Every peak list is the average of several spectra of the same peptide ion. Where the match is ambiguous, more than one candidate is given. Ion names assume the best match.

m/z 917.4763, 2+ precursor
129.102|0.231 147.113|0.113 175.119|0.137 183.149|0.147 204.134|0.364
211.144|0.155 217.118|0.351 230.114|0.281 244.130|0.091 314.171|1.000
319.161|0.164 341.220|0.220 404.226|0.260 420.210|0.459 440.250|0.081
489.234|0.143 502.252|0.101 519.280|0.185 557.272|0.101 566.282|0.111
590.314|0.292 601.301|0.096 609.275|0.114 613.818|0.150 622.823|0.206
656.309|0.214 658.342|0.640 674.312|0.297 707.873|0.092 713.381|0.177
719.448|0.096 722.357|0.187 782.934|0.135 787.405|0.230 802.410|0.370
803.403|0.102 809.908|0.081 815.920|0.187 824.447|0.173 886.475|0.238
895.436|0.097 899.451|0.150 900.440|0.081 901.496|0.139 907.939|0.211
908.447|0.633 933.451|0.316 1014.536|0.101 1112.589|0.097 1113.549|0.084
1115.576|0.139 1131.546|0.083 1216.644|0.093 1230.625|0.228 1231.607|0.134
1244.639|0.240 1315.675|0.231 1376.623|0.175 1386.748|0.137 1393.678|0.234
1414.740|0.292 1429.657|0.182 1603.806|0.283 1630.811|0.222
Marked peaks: [(147.11, "y1"), (204.13, "y2"), (319.16, "y3"), (420.21, "y4"), (519.28, "y5"), (590.31, "y6"), (901.50, "y9"), (1112.59, "y11"), (824.45, "y15²⁺"), (609.28, "b5"), (722.36, "b6"), (933.45, "b8"), (1131.55, "b10"), (566.28, "b10²⁺"), (1244.64, "b11"), (622.82, "b11²⁺"), (1315.68, "b12"), (658.34, "b12²⁺"), (1414.74, "b13"), (707.87, "b13²⁺"), (1630.81, "b15"), (815.92, "b15²⁺"), (129.10, "y1-H2O"), (502.25, "y5-NH3"), (1113.55, "b10-H2O"), (557.27, "b10-H2O²⁺"), (613.82, "b11-H2O²⁺"), (1216.64, "a11"), (1386.75, "a13"), (183.15, "LP-CO internal"), (211.14, "LP internal")]
Possible identities: {"GEHERLPNPTLAVTDGK": "99%"}
PTMs: none
Chemical formula: C78H128N24O27
Bonds covered: 11 of 16
Organism: Escherichia coli
Order taken from the database: G1-E2, H3-R5, P7-N8, P9-T10

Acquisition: Sample origin: Escherichia coli. Dissociation method: HCD.